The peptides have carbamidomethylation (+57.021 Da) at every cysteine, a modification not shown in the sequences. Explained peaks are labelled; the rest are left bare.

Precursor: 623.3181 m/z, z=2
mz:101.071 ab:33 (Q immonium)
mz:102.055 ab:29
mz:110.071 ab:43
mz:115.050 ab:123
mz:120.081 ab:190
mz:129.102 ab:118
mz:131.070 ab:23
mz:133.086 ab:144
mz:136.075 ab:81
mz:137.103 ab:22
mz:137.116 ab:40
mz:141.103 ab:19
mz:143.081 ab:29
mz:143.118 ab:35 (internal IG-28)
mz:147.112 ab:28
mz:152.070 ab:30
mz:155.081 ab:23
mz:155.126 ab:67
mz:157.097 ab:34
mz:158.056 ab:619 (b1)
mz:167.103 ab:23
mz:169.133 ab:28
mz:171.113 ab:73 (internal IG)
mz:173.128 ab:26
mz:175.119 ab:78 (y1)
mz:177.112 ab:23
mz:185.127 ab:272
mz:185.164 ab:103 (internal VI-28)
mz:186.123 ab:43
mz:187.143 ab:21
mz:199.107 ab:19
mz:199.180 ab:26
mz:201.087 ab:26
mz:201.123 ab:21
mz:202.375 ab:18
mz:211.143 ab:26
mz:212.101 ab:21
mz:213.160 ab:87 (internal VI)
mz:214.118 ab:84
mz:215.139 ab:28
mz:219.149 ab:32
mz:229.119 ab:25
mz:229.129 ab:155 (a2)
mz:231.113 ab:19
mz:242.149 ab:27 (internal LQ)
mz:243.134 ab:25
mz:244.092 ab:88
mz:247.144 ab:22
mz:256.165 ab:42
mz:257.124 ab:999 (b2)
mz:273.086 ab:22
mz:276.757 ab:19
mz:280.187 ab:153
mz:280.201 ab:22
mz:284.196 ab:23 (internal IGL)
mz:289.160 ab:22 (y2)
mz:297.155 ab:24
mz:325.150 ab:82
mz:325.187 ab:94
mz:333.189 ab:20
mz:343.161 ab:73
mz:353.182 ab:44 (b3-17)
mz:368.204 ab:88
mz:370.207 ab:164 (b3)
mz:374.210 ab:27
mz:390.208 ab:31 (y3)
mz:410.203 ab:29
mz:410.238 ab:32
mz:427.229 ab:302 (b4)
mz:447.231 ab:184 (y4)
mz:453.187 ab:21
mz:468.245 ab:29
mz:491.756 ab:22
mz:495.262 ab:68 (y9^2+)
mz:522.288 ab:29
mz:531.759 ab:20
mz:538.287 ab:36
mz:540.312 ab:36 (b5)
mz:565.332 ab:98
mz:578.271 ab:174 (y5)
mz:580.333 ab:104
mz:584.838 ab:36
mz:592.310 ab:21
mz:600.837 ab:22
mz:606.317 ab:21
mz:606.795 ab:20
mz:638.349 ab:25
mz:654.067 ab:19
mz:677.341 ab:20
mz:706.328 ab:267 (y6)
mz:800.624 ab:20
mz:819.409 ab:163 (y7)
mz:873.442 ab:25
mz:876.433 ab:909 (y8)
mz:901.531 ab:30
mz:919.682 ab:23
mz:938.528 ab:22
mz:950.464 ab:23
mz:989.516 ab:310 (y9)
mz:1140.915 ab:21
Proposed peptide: [Carbamyl]-NVIGLQMGTNR
Est. probability: 0.99
Alternative assignments: none close
Precursor error: -6.3 ppm; Explained intensity: 59%; Bonds covered: 10 of 10; Source protein: Transgelin-2 (TAGLN2, P37802); Protein positions: 172-182; Species: Homo sapiens; Order not shown by the fragments: none

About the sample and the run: The biological material was derived from Homo sapiens. Digestion enzyme: trypsin. Note that fragmentation was by HCD.